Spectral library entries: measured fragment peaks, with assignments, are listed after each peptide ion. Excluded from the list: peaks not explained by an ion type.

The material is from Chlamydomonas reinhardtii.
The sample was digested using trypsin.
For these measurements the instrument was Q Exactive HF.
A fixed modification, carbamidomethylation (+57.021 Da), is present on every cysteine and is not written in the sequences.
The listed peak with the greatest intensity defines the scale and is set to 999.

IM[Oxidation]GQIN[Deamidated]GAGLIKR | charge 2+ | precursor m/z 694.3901
{175.119, 65} = y1
{186.088, 18} = internal-GQ
{197.128, 33} = b2-CH4SO
{261.123, 35} = b2
{333.122, 39} = internal-M[Oxidation]GQ
{382.209, 24} = b4-CH4SO
{418.211, 23} = a4
{446.206, 61} = b4
{586.402, 36} = y5
{714.463, 721} = y7
{829.496, 869} = y8
{942.571, 576} = y9
{1110.637, 119} = y11-NH3
{1127.655, 999} = y11
Posterior probability: 0.99